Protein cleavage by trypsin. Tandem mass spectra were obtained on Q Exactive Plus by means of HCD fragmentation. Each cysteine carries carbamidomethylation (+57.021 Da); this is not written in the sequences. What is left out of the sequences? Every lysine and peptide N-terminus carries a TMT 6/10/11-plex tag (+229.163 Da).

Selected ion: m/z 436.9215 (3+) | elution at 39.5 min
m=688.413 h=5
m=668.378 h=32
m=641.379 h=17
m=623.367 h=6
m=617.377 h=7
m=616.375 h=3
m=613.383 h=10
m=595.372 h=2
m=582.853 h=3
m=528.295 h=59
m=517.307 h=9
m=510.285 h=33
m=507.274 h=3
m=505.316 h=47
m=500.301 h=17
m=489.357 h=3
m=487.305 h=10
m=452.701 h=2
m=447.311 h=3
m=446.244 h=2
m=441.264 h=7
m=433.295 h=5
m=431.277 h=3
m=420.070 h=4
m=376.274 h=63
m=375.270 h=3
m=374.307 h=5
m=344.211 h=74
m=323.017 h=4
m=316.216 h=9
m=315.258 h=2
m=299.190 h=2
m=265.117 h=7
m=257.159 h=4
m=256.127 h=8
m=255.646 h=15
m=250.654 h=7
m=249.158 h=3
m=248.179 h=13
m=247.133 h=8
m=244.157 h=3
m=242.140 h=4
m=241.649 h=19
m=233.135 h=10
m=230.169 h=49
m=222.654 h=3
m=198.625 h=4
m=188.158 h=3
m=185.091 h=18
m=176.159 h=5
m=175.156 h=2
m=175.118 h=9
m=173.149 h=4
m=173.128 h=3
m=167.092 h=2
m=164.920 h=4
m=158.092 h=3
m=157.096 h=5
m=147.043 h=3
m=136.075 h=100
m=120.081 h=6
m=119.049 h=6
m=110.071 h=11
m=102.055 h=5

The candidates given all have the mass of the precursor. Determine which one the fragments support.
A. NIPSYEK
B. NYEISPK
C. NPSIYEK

It is C, NPSIYEK.

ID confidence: confident, 99%
Fragment annotation: 136.075 imm. Y | 344.211 b1 | 376.274 y1 | 528.295 b3 | 230.169 tag ion | 505.316 y2 | 510.285 b3-18 | 668.378 y3 | 185.091 internal-PS | 500.301 a3 | 641.379 b4 | 613.383 a4 | 487.305 y2-18 | 316.216 a1 | 441.264 b2 | 623.367 b4-18 | 102.055 imm. E | 157.096 internal-PS-28 | 244.157 y2-18(2+)